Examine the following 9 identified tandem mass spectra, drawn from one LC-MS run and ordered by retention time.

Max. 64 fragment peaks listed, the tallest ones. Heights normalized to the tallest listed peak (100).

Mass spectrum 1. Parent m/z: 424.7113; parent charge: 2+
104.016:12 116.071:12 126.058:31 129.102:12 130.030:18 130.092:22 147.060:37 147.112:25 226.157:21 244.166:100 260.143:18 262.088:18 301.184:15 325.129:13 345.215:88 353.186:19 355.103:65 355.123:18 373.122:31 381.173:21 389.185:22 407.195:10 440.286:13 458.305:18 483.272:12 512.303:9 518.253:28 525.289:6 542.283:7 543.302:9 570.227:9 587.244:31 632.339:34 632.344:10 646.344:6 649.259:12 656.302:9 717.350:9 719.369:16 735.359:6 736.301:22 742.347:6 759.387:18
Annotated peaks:
- y1 +K, 147.112
- y2 +P, 244.166
- y3 +T, 345.215
- y4 +L, 458.305
- y5 +C[+71.0371], 632.344
- y6 +S, 719.369
- y1-H2O, 129.102
- y2-H2O, 226.157
- y4-H2O, 440.286
- b3-H2O, 373.122
- b5-H2O, 587.244
- C[+71.0371]LT internal, 389.185
Peptide: ESC[+71.0371]LTPK [90%]

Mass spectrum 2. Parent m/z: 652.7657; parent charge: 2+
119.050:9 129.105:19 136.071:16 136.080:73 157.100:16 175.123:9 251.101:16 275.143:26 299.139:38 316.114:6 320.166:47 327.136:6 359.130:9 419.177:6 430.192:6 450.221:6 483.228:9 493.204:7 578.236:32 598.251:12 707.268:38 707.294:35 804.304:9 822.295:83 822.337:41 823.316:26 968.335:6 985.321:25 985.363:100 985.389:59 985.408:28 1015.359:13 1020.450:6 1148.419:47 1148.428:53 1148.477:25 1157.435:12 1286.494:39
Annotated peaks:
- y4, 578.236
- y5 +E, 707.268
- y6 +D, 822.295
- y7 +Y, 985.363
- y8 +Y, 1148.428
- b2 +GV, 157.100
- b3 +Y, 320.166
- b4 +Y, 483.228
- b5 +D, 598.251
- y6-H2O, 804.304
- y7-NH3, 968.335
- b7-H2O, 823.316
- YY-CO internal, 299.139
- YY internal, 327.136
Peptide: GVYYDENC[+71.0371]DR [90%]

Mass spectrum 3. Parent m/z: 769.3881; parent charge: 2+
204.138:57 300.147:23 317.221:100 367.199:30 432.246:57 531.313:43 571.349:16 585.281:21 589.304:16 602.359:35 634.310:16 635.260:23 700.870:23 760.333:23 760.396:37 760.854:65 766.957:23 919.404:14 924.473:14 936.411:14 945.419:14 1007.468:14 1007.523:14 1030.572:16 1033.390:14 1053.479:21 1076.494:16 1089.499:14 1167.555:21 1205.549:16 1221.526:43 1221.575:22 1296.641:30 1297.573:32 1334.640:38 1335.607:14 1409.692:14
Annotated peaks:
- y2 +GK, 204.138
- y3 +L, 317.221
- y4 +D, 432.246
- y5 +V, 531.313
- y6 +A, 602.359
- y10, 1167.555
- y12 +LE, 1409.692
- b7, 936.411
- b8 +A, 1007.468
- b10 +VD, 1221.575
- b11 +L, 1334.640
- b7-NH3, 919.404
- b9-NH3, 1089.499
- p-H2O^2, 760.396
Peptide: KLENC[+71.0371]NYAVDLGK [90%]

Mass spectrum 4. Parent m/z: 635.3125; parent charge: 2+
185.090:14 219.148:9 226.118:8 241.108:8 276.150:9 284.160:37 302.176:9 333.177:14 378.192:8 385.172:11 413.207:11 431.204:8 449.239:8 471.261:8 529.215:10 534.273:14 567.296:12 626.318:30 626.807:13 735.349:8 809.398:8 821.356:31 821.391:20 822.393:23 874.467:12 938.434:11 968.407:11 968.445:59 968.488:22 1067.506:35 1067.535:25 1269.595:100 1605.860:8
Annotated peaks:
- y3 +GEK, 333.177
- y7, 821.391
- y8 +F, 968.445
- y9 +V, 1067.506
- y9^2, 534.273
- b3 +TTV, 302.176
- b4 +F, 449.239
- b2-H2O, 185.090
- b3-H2O, 284.160
- p-NH3^2, 626.807
Peptide: TTVFSC[+71.0371]NLGEK [90%]

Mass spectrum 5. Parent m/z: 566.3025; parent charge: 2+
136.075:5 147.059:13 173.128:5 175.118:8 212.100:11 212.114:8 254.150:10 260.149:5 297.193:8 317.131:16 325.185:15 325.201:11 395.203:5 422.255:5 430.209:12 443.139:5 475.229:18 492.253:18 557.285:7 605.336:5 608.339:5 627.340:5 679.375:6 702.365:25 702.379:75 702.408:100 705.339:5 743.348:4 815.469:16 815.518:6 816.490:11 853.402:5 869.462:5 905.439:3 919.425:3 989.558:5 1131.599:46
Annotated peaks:
- y1 +R, 175.118
- y3 +GY, 395.203
- y4 +P, 492.253
- y5 +L, 605.336
- y6 +P, 702.379
- y7 +L, 815.469
- b3 +AAC[+71.0371], 317.131
- b4 +L, 430.209
- y4-NH3, 475.229
- p-H2O^2, 557.285
- Imm-Y, 136.075
Peptide: AAC[+71.0371]LPLPGYR [90%]

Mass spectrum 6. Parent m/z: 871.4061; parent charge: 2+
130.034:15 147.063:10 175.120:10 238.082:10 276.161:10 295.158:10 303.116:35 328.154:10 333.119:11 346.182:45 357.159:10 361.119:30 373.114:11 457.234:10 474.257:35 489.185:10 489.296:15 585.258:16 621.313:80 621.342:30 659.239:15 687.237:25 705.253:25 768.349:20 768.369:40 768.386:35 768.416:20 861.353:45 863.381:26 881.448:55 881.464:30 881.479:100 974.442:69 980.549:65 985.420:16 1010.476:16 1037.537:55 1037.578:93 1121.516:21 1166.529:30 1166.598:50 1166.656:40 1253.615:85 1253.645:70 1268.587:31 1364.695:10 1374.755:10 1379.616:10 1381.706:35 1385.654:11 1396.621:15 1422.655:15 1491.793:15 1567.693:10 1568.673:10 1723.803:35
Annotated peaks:
- y1 +R, 175.120
- y3 +GN, 346.182
- y5 +FQ, 621.313
- y6 +F, 768.386
- y7 +L, 881.464
- y8 +V, 980.549
- y9 +G, 1037.537
- y10 +E, 1166.598
- y11 +S, 1253.615
- y12 +Q, 1381.706
- b3 +GEC[+71.0371], 361.119
- b4 +Q, 489.185
- b6 +SE, 705.253
- b8 +GV, 861.353
- b9 +L, 974.442
- b11 +FF, 1268.587
- b12 +Q, 1396.621
- b14 +GN, 1567.693
- b6-H2O, 687.237
- b12-NH3, 1379.616
- a3, 333.119
- C[+71.0371]Q internal, 303.116
Peptide: GEC[+71.0371]QSEGVLFFQGNR [90%]

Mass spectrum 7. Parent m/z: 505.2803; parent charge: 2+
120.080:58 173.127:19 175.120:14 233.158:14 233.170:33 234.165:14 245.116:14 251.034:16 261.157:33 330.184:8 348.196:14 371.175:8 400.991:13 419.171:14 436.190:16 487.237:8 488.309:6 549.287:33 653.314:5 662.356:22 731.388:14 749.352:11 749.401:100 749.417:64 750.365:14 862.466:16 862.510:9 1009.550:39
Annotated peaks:
- y1 +R, 175.120
- y3 +C[+71.0371]S, 436.190
- y4 +L, 549.287
- y5 +I, 662.356
- y6 +S, 749.401
- y7 +L, 862.466
- b2 +FL, 261.157
- b3 +S, 348.196
- y3-NH3, 419.171
- y6-H2O, 731.388
- b3-H2O, 330.184
- p, 1009.550
- Imm-F, 120.080
Peptide: FLSILC[+71.0371]SR [90%]

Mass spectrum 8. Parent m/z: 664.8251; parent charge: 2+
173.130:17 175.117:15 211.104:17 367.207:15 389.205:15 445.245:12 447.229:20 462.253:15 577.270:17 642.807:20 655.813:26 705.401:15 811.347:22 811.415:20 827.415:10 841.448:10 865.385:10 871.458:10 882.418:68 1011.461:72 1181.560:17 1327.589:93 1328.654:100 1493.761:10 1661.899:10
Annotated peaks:
- y1 +R, 175.117
- y3 +C[+71.0371]L, 462.253
- y4 +D, 577.270
- y7 +AFS, 882.418
- y8 +E, 1011.461
- y10 +GI, 1181.560
- b4, 447.229
- y7-NH3, 865.385
- p-H2O^2, 655.813
Peptide: FGIEAFSDC[+71.0371]LR [90%]

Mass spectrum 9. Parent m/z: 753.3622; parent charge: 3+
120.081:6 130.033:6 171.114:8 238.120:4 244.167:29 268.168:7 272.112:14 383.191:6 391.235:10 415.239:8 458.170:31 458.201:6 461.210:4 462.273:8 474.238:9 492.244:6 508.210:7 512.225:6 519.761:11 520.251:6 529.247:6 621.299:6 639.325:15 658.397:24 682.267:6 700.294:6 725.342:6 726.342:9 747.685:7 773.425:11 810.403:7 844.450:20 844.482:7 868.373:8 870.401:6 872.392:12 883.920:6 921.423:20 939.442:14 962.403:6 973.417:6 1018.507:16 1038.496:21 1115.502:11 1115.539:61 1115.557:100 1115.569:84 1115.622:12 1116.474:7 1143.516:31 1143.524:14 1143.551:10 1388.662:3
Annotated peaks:
- y2 +PK, 244.167
- y3 +F, 391.235
- y4 +A, 462.273
- y6 +PV, 658.397
- y7 +D, 773.425
- y8 +A, 844.450
- y9 +C[+71.0371], 1018.507
- y10 +P, 1115.557
- y12 +C[+71.0371]V, 1388.662
- y16^2, 883.920
- b2 +AV, 171.114
- b5 +SSF, 492.244
- b6 +F, 639.325
- b7 +S, 726.342
- b9 +GS, 870.401
- b11 +C[+71.0371]V, 1143.516
- b5-H2O, 474.238
- b6-H2O, 621.299
- p-NH3^3, 747.685
- PVA internal, 268.168
- ADPV internal, 383.191
- PC[+71.0371]AD internal, 458.170
- Imm-F, 120.081
Peptide: AVSSFFSGSC[+71.0371]VPC[+71.0371]ADPVAFPK [90%]

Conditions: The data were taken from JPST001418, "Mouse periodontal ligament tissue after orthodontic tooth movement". Source organism: Mus musculus. PFA-fixed, EDTA-decalcified cryosections, laser microdissection; SDS extraction, in-gel trypsin digestion; nanoLC C18 40-min gradient on TripleTOF 5600+, data-dependent acquisition, triplicate injections; Mascot search, spectral counting. Experimental condition: strain: C57BL/6J; material: periodontal ligament, mesial side (compression); treatment: orthodontic tooth movement (Ni-Ti coil spring, 25 gf); time: 14 days. Proteins were proteolysed with trypsin. Note that the instrument was TripleTOF 5600.